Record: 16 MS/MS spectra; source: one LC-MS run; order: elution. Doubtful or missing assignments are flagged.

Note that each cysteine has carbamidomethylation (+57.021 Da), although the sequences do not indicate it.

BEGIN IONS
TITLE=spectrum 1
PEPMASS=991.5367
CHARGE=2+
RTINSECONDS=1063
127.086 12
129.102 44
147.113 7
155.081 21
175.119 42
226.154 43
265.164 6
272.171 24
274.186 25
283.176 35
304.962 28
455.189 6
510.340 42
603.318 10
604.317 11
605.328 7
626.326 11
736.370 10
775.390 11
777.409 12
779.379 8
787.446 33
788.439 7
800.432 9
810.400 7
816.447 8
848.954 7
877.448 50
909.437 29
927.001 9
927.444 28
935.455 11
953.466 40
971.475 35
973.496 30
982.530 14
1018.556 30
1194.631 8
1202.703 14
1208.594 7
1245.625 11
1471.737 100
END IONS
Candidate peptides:
#1 KVGPKPELTEDQKQEVR via the M+1 peak, 99%
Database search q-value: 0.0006; Protein: Centrin-1 (Cetn1, P41209); Taxon: Mus musculus; Neutral mass: 1981.059 Da (M+1 peak); Order not shown by the fragments: P6-E7, L8-D11, Q12-E15
Fragment ions:
y1 175.119
y2 274.186
int. GPK 283.176
b5 510.340
y12²⁺ 736.370
y6 787.446
y13²⁺ 800.432
y14²⁺ 848.954
y15²⁺ 877.448
y16²⁺ 927.001
precursor-NH3²⁺ 982.530
b11 1194.631
y10 1245.625
y12 1471.737

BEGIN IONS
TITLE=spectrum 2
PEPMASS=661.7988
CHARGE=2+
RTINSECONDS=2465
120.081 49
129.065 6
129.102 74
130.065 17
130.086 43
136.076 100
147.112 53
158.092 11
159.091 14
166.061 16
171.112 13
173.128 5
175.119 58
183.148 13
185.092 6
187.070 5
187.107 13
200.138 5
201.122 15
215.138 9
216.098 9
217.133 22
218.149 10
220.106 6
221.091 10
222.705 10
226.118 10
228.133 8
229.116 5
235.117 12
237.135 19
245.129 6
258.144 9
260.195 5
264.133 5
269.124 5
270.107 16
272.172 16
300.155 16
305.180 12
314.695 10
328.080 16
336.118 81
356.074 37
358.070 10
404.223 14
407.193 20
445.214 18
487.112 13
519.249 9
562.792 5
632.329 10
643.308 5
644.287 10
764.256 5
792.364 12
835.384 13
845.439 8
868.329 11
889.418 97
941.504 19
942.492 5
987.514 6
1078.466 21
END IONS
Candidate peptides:
#1 PFPLEESSCEK, 35%
Neutral mass: 1321.583 Da
Fragment ions:
F immonium 120.081
y1-H2O 129.102
y1-NH3 130.086
y1 147.112
a2 217.133
b2 245.129
y2-H2O 258.144
y7 868.329
y9 1078.466

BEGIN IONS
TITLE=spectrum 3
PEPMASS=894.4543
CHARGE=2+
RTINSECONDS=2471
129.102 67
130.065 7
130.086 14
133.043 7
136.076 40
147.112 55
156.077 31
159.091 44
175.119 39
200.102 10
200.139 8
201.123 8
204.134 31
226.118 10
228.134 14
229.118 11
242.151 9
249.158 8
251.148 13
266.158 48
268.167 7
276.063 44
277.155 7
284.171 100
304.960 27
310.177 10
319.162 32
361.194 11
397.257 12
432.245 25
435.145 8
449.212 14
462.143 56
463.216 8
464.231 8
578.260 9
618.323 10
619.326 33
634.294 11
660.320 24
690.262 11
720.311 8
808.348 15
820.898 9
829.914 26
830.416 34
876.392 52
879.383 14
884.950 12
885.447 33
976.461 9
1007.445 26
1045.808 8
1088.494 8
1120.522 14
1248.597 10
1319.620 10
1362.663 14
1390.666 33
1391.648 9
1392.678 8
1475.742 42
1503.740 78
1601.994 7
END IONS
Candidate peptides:
#1 RYEETEAQLQAALHK via the M+1 peak, 99%
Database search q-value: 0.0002; Protein: RIMS-binding protein 3 (Rimbp3, Q3V0F0); Taxon: Mus musculus; Neutral mass: 1786.894 Da (M+1 peak); Order not shown by the fragments: R1-E3, T5-E6
Fragment ions:
y1-H2O 129.102
y1-NH3 130.086
Y immonium 136.076
y1 147.112
y2 284.171
y3 397.257
b3 449.212
b4 578.260
b11²⁺ 660.320
b6 808.348
b14²⁺ 820.898
b7 879.383
precursor-H2O²⁺ 884.950
precursor-NH3²⁺ 885.447
b8 1007.445
b9 1120.522
b10 1248.597
b11 1319.620
a12 1362.663
b12 1390.666
a13 1475.742
b13 1503.740

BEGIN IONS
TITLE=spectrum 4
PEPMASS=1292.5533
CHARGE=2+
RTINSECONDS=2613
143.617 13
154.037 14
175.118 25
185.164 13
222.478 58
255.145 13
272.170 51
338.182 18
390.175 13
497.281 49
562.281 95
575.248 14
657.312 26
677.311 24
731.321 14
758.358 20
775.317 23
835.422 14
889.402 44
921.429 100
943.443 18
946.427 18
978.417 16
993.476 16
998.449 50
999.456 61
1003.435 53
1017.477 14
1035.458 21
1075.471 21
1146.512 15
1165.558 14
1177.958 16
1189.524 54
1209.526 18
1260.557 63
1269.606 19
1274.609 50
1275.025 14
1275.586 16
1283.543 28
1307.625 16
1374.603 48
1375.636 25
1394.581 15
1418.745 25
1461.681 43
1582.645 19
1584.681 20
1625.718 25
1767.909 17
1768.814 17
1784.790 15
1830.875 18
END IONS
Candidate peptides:
#1 VLQGDDGDASNHNAWNMTCPQPR via the M+1 peak, 99%
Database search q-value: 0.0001; Protein: Tubby-related protein 2 (Tulp2, P46686); Taxon: Mus musculus; Neutral mass: 2583.092 Da (M+1 peak); Order not shown by the fragments: V1-D6, G7-S10, N11-H12, P20-Q21
Fragment ions:
y1 175.118
a2 185.164
y2-NH3 255.145
y2 272.170
y4 497.281
y5 657.312
y6 758.358
y7 889.402
y17²⁺ 978.417
y8 1003.435
y9 1189.524
b12 1209.526
y10 1260.557
precursor-NH3²⁺ 1283.543
y11 1374.603
b14 1394.581
y13 1625.718

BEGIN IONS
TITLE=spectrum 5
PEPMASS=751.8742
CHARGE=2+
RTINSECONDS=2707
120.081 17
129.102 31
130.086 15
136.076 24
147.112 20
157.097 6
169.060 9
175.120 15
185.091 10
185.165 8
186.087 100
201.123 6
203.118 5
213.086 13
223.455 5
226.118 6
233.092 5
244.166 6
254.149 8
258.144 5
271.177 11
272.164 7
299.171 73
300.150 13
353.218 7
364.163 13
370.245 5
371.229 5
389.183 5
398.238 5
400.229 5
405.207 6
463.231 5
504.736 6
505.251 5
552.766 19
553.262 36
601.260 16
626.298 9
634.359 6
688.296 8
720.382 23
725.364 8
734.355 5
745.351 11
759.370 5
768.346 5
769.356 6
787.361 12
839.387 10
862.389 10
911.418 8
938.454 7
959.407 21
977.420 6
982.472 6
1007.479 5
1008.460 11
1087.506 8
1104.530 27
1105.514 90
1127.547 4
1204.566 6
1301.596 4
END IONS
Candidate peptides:
#1 ANLVPPYQDSVGN[+0.9840]K, 85%
Error: -4.9 ppm; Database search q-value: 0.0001; Protein: Tudor domain-containing protein 6 (Tdrd6, P61407); Taxon: Mus musculus; Neutral mass: 1501.734 Da; Order not shown by the fragments: A1-N2, Y7-N13
Fragment ions:
y1-H2O 129.102
y1-NH3 130.086
Y immonium 136.076
y1 147.112
int. VG 157.097
b2-NH3 169.060
b2 186.087
a3 271.177
b3 299.171
a4 370.245
int. PYQ 389.183
b4 398.238
y9²⁺ 504.736
y10²⁺ 553.262
int. PPYQD 601.260
int. PPYQDS 688.296
y8 911.418
y9 1008.460
y10-H2O 1087.506
y10 1105.514

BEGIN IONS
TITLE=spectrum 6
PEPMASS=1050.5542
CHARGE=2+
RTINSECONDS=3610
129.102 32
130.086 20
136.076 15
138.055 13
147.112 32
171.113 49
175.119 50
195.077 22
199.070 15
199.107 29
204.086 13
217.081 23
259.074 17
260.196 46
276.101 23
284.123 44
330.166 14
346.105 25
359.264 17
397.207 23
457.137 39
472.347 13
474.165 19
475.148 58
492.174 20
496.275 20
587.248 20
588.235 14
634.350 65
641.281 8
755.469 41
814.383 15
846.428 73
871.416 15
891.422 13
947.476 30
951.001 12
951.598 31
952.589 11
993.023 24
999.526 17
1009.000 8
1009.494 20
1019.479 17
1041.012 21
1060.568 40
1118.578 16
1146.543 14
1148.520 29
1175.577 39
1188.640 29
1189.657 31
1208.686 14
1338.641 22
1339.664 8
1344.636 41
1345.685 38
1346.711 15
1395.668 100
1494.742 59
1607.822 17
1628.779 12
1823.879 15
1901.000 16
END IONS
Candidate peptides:
#1 TPPDTELHQEPVPADLVLK via the M+1 peak, 99%
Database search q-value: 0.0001; Protein: FYVE and coiled-coil domain-containing protein 1 (Fyco1, Q8VDC1); Taxon: Mus musculus; Neutral mass: 2099.094 Da (M+1 peak); Order not shown by the fragments: P3-E6, L7-H8, P11-V12, P13-D15
Fragment ions:
y1-H2O 129.102
y1-NH3 130.086
y1 147.112
a2 171.113
b2 199.107
y2 260.196
int. PAD 284.123
y3 359.264
int. PADL 397.207
y4 472.347
int. PADLV 496.275
b6 641.281
y7 755.469
b15²⁺ 814.383
b8 891.422
y17²⁺ 951.001
y9 951.598
y18²⁺ 999.526
b9 1019.479
b10 1148.520
y11 1208.686
b12 1344.636
y17 1901.000

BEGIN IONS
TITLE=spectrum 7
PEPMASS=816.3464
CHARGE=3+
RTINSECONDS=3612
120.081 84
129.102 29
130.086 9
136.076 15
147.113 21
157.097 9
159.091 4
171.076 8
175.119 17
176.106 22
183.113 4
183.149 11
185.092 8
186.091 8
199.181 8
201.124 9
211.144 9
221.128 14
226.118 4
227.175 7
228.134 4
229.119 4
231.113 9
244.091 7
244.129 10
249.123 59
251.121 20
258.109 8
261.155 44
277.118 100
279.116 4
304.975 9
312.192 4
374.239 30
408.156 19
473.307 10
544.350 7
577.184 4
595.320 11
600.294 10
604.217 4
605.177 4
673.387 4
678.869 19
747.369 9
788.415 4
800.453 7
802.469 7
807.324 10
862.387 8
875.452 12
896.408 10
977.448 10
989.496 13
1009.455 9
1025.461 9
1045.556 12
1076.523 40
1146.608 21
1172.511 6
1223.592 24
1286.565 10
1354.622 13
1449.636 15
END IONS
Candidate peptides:
#1 FTMDTESSVYNFEGEDYREK, 90%
Error: -4.0 ppm; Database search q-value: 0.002; Protein: SWI/SNF-related matrix-associated actin-dependent regulator of chromatin subfamily A member 5 (Smarca5, Q91ZW3); Taxon: Mus musculus; Neutral mass: 2446.017 Da; Order not shown by the fragments: F1-T2, M3-V9, G14-D16, Y17-E19
Fragment ions:
F immonium 120.081
y1-H2O 129.102
y1-NH3 130.086
Y immonium 136.076
y1 147.113
a2 221.128
b2-H2O 231.113
b2 249.123
y4 595.320
y7 896.408
y8 1025.461
y9 1172.511
y10 1286.565
y11 1449.636

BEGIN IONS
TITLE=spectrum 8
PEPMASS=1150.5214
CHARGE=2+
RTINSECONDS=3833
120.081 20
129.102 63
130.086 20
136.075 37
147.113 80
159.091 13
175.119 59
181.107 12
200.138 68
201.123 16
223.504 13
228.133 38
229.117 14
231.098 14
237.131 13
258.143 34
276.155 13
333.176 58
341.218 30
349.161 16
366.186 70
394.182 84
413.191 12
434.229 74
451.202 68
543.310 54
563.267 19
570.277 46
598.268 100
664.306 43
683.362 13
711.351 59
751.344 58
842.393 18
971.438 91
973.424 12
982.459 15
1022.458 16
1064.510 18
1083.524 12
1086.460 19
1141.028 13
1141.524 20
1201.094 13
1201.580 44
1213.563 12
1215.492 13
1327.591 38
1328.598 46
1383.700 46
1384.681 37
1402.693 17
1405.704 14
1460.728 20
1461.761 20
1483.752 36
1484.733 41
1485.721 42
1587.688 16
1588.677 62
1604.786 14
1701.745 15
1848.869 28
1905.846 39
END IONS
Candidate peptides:
#1 ANAHGFIMELQ[+0.9840]DGYSTETGEK via the M+1 peak, 80%
#2 ANAHGFIMELQDGYSTETGEK via the M+2 peak, 5%
A deamidated peptide is hard to tell from a heavier isotope of the unmodified one.
Protein: ABC-type oligopeptide transporter ABCB9 (Abcb9, Q9JJ59); Taxon: Mus musculus; Neutral mass: 2299.028 Da (M+1 peak)
Fragment ions (best match):
F immonium 120.081
y1-H2O 129.102
y1-NH3 130.086
Y immonium 136.075
y1 147.113
int. TE 231.098
y2-H2O 258.143
y2 276.155
y3 333.176
a4 366.186
b4 394.182
int. AHGF 413.191
y4 434.229
b5 451.202
y5 563.267
a6 570.277
b6 598.268
y6 664.306
a7 683.362
b7 711.351
y7 751.344
b8 842.393
b9 971.438
y10 1086.460
precursor-H2O²⁺ 1141.028
precursor-H2O²⁺ isotope 1141.524
b11 1213.563
y11 1215.492
b12 1328.598
y14 1588.677
y15 1701.745
y17 1905.846

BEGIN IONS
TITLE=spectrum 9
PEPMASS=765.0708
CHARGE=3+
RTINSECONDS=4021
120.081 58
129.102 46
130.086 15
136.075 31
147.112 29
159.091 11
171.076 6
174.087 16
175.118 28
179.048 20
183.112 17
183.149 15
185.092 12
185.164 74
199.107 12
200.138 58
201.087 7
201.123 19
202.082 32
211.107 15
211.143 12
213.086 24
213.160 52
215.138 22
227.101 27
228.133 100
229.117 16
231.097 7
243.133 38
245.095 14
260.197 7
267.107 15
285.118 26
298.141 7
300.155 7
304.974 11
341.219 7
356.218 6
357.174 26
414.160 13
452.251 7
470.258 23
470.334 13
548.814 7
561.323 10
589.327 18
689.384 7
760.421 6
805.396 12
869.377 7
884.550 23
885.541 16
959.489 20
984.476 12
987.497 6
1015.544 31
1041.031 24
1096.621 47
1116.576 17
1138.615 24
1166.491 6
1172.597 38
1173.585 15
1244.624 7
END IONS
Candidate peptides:
#1 IVLSEELAGHQTPITDIATER, 90%
Error: -2.4 ppm; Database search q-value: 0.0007; Protein: WD repeat-containing protein 54 (Wdr54, Q9R0D8); Taxon: Mus musculus; Neutral mass: 2292.191 Da; Order not shown by the fragments: I1-V2, S4-H10, P13-I14, T15-D16, I17-E20
Fragment ions:
y1 175.118
a2 185.164
b2 213.160
int. DIA 300.155
y5 589.327
y7 805.396
y18²⁺ 984.476
y9 1015.544
y19²⁺ 1041.031
y10 1116.576
y11 1244.624

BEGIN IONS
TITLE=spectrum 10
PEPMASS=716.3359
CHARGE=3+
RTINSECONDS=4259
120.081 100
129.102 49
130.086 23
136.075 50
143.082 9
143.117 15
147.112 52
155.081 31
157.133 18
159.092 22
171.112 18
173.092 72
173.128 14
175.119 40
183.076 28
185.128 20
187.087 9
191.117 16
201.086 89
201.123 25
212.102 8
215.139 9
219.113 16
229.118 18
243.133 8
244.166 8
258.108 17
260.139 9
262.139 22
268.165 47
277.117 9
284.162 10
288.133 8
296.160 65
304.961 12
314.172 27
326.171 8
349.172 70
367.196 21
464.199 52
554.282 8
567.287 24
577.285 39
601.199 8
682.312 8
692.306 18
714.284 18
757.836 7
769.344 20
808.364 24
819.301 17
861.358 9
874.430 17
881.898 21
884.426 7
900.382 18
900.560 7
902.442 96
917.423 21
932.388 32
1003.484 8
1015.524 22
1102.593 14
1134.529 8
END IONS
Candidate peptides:
#1 EAIAFTDCSHLPLDLN[+0.9840]SDK, 99%
Error: -1.4 ppm; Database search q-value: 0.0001; Protein: Nuclear pore membrane glycoprotein 210-like (Nup210l, Q9D2F7); Taxon: Mus musculus; Neutral mass: 2145.986 Da; Order not shown by the fragments: E1-A2, D7-H10, P12-L13
Fragment ions:
F immonium 120.081
y1-H2O 129.102
y1-NH3 130.086
y1 147.112
int. AI-CO 157.133
a2 173.092
b2-H2O 183.076
int. AI 185.128
int. AF-CO 191.117
b2 201.086
int. LD-CO 201.123
int. AF 219.113
int. LD 229.118
y2 262.139
b3-H2O 296.160
b3 314.172
int. PLD 326.171
y3 349.172
b4-H2O 367.196
y4 464.199
int. PLDLN[+0.9840] 554.282
y5 577.285
y6 692.306
y13²⁺ 757.836
y14²⁺ 808.364
y15²⁺ 881.898
y8-H2O 884.426
y8 902.442
y16²⁺ 917.423
y9 1015.524

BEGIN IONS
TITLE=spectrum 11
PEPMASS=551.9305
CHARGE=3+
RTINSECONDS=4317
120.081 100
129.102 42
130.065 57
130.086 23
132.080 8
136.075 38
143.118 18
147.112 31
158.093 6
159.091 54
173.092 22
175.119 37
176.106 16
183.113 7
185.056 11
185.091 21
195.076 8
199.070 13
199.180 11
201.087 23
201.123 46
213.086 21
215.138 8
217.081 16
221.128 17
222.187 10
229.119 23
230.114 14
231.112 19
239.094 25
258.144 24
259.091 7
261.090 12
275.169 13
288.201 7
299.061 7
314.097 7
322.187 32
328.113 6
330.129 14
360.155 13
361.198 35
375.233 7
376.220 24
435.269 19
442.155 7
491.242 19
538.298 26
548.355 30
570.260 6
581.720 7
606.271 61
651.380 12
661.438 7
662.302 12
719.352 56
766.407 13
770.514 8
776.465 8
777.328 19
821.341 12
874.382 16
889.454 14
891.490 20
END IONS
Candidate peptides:
#1 FTAEEWGLLDDTQK via the M+1 peak, 99%
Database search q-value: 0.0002; Protein: RIKEN cDNA 1700020N01 gene (1700020N01Rik, Q8CF20); Taxon: Mus musculus; Neutral mass: 1652.770 Da (M+1 peak); Order not shown by the fragments: F1-W6
Fragment ions:
F immonium 120.081
y1-H2O 129.102
y1-NH3 130.086
y1 147.112
W immonium 159.091
a2 221.128
b2-H2O 231.112
y2-NH3 258.144
y2 275.169
int. AEE 330.129
y3 376.220
y4 491.242
y5 606.271
y6 719.352
b7 821.341
y8 889.454

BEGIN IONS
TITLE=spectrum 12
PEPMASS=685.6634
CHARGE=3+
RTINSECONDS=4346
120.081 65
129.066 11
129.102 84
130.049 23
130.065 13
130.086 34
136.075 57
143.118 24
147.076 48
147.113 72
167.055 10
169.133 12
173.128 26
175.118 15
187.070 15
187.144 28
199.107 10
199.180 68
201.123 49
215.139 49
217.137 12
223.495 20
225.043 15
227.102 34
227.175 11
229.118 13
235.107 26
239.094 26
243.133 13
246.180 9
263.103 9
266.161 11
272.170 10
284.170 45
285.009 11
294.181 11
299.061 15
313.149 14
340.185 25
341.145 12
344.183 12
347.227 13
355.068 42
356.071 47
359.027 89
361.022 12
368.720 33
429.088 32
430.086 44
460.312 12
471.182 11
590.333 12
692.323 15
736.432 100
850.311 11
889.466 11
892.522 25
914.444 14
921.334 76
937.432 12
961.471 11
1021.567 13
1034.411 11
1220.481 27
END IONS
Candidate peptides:
#1 DYHN[+0.9840]TSMALEGVPELLHK, 80%
Neutral mass: 2053.968 Da
Fragment ions:
y1-H2O 129.102
y1-NH3 130.086
Y immonium 136.075
y1 147.113
y2-H2O 266.161
y2 284.170
int. PEL 340.185
y6²⁺ 368.720
y6 736.432
b7 850.311
y8 892.522
b8 921.334
y17-H2O²⁺ 961.471
y9 1021.567
b9 1034.411
b11 1220.481

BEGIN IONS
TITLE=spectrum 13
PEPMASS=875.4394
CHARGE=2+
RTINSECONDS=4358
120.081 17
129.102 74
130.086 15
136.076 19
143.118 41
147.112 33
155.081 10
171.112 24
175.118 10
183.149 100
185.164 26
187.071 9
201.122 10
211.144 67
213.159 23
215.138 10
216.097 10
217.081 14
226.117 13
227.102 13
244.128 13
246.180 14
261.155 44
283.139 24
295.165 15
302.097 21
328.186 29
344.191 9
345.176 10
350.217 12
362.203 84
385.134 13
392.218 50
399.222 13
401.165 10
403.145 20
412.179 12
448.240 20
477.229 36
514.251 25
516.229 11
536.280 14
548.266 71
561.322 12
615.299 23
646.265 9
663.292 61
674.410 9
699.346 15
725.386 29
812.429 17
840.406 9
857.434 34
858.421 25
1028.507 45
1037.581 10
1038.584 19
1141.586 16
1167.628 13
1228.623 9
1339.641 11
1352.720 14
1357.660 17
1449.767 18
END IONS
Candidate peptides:
#1 VLHGEYLTDISEPIY via the M+1 peak, 99%
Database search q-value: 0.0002; Protein: Serine/threonine/tyrosine interacting-like 1 (Styxl1, Q9DAR2); Taxon: Mus musculus; Neutral mass: 1748.864 Da (M+1 peak); Order not shown by the fragments: V1-L2, G4-E5, T8-D9, I14-Y15
Fragment ions:
Y immonium 136.076
a2 185.164
b2 213.159
y2 295.165
b3 350.217
y3 392.218
b8-H2O²⁺ 448.240
b5 536.280
b6 699.346
b7 812.429
b9 1028.507
b10 1141.586
b11 1228.623
b12-H2O 1339.641
b12 1357.660

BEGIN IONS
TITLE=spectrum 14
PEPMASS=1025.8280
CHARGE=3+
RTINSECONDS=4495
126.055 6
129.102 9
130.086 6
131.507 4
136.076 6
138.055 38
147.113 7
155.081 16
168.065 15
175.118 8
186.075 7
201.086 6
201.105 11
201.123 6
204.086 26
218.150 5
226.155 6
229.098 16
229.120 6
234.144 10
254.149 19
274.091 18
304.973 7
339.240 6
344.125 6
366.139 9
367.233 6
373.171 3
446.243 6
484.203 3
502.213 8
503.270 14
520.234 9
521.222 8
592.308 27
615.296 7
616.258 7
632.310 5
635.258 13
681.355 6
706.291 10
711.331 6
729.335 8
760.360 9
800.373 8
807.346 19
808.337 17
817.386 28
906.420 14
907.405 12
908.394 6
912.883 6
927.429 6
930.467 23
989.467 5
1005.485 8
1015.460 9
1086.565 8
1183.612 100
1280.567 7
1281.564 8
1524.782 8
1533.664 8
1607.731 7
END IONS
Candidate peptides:
#1 AEATQDLASGASASSADPM[+15.9949]IPGVLGGAEGPMAK via the M+2 peak, 90%
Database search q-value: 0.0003; Neutral mass: 3074.462 Da (M+2 peak); Order not shown by the fragments: A1-E2, A3-T4, Q5-D6, S9-A11, S12-D17, P18-I20, G22-V23, G26-A27, P30-M31
Fragment ions:
y1-H2O 129.102
y1-NH3 130.086
y1 147.113
int. PG 155.081
b2 201.086
int. PM-CO 201.105
y2-NH3 201.123
y2 218.150
int. PM 229.098
int. DL 229.120
int. PGV 254.149
int. IPGV 367.233
b4 373.171
y4 446.243
b5-NH3 484.203
y5 503.270
y13²⁺ 592.308
b6 616.258
y6 632.310
b7-H2O 711.331
b7 729.335
y8 760.360
b8 800.373
y9 817.386
y10 930.467
b11 1015.460
y12 1086.565
y13 1183.612
b17 1533.664

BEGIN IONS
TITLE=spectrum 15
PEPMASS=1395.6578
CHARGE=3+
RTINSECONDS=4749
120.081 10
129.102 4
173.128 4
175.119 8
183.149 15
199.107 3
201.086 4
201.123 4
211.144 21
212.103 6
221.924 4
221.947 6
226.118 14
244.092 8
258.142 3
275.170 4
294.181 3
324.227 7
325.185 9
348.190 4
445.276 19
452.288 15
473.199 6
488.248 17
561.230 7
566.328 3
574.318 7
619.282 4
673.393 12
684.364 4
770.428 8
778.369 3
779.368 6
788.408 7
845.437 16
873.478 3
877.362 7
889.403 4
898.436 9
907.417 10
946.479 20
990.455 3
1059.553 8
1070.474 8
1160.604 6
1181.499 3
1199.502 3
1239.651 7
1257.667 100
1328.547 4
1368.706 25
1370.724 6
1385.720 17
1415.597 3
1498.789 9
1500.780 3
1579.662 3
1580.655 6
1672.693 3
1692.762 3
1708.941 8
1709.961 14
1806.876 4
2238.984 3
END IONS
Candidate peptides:
#1 SLFSSQQEYEESQEAEETGAENPLLQPTLTGDVEGLQK via the M+3 peak, 95%
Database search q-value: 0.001; Protein: Ankyrin repeat domain-containing protein 45 (Ankrd45, Q810N6); Taxon: Mus musculus; Neutral mass: 4183.952 Da (M+3 peak); Order not shown by the fragments: S1-L2, S4-Q7, Q13-E14, A15-N22, P23-L24, G35-L36, Q37-K38
Fragment ions:
F immonium 120.081
y1-H2O 129.102
a2 173.128
int. PL-CO 183.149
int. PT 199.107
int. EA 201.086
b2 201.123
int. PL 211.144
int. NP 212.103
int. QP 226.118
int. EN 244.092
y2-NH3 258.142
y2 275.170
int. PLL 324.227
int. NPL 325.185
b3 348.190
y4 445.276
int. PLLQ 452.288
int. SQQE 473.199
y5 574.318
y6 673.393
y13-H2O²⁺ 684.364
b7 778.369
b7 isotope 779.368
y7 788.408
y8 845.437
b8-H2O 889.403
b8 907.417
y9 946.479
y10 1059.553
b9 1070.474
y11 1160.604
b10-H2O 1181.499
b10 1199.502
y12-H2O 1239.651
y12 1257.667
b11 1328.547
y13-NH3 1368.706
y13 1385.720
b12 1415.597
y14 1498.789
b14 1672.693
y16 1708.941

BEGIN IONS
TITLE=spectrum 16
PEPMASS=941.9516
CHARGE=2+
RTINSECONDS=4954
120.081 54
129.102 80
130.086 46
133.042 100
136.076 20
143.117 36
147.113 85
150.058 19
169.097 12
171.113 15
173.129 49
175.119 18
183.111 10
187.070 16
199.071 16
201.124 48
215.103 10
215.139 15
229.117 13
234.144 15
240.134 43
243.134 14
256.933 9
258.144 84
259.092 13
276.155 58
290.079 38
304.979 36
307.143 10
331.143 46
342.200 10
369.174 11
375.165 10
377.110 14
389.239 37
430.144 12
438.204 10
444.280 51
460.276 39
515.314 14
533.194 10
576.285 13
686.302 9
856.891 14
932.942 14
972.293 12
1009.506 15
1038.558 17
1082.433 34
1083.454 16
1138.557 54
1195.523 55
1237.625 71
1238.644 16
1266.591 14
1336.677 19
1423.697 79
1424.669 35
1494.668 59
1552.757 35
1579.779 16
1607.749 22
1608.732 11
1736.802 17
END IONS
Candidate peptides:
#1 GLCESVVEADLVEALEK with a sodium ion in place of a proton (+21.982 Da); the site is not settled, 90%
Protein: Heterogeneous nuclear ribonucleoprotein L-like (Hnrnpll, Q921F4); Taxon: Mus musculus; Neutral mass: 1881.889 Da
Fragment ions:
y1-H2O 129.102
y1-NH3 130.086
C(cam) immonium 133.042
a2 143.117
y1 147.113
b2 171.113
int. VE-CO 201.124
int. LE-CO 215.139
int. VE 229.117
int. LE 243.134
y2-H2O 258.144
y2 276.155
int. CE 290.079
b3 331.143
int. LVE 342.200
int. CES 377.110
y3 389.239
y4 460.276
y15²⁺ 856.891
precursor-H2O²⁺ 932.942
y9 1009.506
b10 1082.433
y10 1138.557
b11 1195.523
y11 1237.625
y12 1336.677
b14 1494.668
y14 1552.757
b15 1607.749
b16 1736.802

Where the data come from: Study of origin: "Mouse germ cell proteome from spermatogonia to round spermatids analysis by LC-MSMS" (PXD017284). The sample was obtained from Mus musculus. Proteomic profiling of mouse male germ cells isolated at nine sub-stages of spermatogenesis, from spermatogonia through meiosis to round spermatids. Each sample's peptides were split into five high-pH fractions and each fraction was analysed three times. Sample conditions: material: male germ cells; time: round spermatids; fraction: fraction 1. Peptides were generated by digestion with trypsin. The instrument in this experiment was Q Exactive HF; ions were fragmented by HCD.